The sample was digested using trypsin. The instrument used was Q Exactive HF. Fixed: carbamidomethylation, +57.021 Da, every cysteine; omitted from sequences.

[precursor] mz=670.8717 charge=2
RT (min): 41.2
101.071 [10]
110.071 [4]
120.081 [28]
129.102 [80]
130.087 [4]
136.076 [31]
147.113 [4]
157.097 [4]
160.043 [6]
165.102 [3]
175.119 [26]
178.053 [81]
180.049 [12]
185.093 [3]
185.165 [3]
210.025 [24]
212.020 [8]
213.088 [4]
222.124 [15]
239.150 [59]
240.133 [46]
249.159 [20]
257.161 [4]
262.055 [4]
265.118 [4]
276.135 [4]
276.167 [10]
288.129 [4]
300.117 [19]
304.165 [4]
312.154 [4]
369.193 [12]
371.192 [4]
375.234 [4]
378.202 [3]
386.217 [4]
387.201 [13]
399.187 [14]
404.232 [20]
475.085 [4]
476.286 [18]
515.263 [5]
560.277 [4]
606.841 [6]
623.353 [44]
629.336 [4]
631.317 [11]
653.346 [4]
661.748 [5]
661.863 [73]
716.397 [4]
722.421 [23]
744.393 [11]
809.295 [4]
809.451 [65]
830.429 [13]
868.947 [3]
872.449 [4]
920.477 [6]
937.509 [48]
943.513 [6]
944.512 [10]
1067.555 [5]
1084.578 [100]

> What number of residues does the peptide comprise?
Length: 11 residues.

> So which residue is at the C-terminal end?
Arginine [R].

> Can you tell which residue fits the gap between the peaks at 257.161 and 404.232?
The gap amounts to 147.071; the matching residue is phenylalanine (F) at residue mass 147.068.

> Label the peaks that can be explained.
175.119 = y1; 276.167 = y2; 375.234 = y3; 476.286 = y4; 623.353 = y5; 722.421 = y6; 809.451 = y7; 937.509 = y8; 1084.578 = y9; 606.841 = y10 2+; 257.161 = b2; 404.232 = b3; 920.477 = y8-NH3; 1067.555 = y9-NH3; 239.150 = b2-H2O; 240.133 = b2-NH3; 386.217 = b3-H2O; 387.201 = b3-NH3; 515.263 = b4-NH3; 101.071 = a1; 661.863 = prec-H2O 2+; 276.135 = int FQ; 120.081 = imm F

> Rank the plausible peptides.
{"QKFQSVFTVTR": 0.99}

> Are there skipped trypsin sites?
1 (after K2).

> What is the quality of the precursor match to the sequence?
Against the calculated m/z of 670.8697, the error is +3.0 ppm.

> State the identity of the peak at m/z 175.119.
m/z 175.119, ion y1, the last residue (R), charge 1+.